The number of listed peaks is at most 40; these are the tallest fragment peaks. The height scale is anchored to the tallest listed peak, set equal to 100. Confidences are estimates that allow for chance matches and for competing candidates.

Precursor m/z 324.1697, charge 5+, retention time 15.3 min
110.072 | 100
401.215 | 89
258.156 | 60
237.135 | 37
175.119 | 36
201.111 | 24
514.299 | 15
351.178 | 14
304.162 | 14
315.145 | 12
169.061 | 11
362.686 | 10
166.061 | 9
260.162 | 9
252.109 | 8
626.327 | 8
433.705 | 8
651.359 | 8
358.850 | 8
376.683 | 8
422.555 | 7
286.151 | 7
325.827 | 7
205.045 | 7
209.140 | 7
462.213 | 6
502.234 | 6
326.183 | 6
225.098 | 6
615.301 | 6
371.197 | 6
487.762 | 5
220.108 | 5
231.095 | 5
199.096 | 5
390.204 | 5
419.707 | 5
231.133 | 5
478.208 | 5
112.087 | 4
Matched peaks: 110.072 Imm-H; 112.087 Imm-R-NH3; 175.119 y1; 201.111 y3(2+); 209.140 a2; 225.098 HS internal; 237.135 b2; 252.109 HN internal; 286.151 y2-H2O; 304.162 y2; 326.183 y5(2+); 351.178 b3; 371.197 y9(3+); 390.204 y10(3+); 401.215 y3; 422.555 y11(3+); 433.705 b8(2+); 487.762 y8(2+); 514.299 y4; 615.301 PGHSHV internal; 651.359 y5
Best match: VHNPGHSHVHLPER selected as M+1
Estimated probability: 90%
PTMs: none; Explained intensity: 68%; Bonds covered: 11 of 13; Organism: Homo sapiens; Precursor neutral mass: 1615.812 Da (M+1 peak)

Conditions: The sample originates from Homo sapiens. Sample details: strain: U2OS; material: cells; method: Q Exactive HF; fraction: F2. The peptides come from proteins digested with trypsin. Ions fragmented via HCD.